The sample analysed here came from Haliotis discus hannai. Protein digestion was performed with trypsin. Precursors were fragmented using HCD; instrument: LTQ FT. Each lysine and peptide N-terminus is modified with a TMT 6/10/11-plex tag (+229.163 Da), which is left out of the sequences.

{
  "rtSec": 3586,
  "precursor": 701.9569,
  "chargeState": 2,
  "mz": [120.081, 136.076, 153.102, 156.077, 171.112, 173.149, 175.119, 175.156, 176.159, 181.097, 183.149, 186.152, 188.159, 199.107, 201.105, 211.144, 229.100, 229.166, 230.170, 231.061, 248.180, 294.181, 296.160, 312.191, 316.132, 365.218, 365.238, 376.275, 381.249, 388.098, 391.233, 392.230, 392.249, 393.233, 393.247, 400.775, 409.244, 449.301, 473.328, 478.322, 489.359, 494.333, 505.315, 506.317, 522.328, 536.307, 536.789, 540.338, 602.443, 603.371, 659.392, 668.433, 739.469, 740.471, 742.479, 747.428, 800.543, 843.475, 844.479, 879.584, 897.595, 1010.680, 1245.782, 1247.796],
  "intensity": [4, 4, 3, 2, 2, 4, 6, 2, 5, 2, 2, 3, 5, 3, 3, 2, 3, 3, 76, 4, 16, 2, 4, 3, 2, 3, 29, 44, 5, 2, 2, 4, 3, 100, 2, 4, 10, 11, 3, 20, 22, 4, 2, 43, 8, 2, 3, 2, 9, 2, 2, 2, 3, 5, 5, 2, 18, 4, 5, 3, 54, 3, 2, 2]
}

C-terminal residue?
K = lysine.

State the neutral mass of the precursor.
1401.899 Da, i.e. (m/z − 1.00728) × 2.

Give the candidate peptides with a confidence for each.
  YIPPTIIK (98%)

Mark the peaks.
393.233 (b1) | 230.170 (tag ion) | 897.595 (y6) | 376.275 (y1) | 506.317 (b2) | 365.238 (a1) | 489.359 (y2) | 478.322 (a2) | 800.543 (y5) | 449.301 (y6^2+) | 409.244 (int IPPT) | 602.443 (y3) | 522.328 (int PPTII) | 136.076 (Imm-Y) | 296.160 (int PPT) | 400.775 (y5^2+) | 1010.680 (y7) | 312.191 (int PTI) | 879.584 (y6-H2O) | 199.107 (int PT) | 183.149 (int IP-CO) | 211.144 (int IP) | 294.181 (int PTI-H2O) | 171.112 (int PT-CO) | 603.371 (b3) | 181.097 (int PT-H2O)

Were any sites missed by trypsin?
None.

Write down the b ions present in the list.
b1, b2 and b3.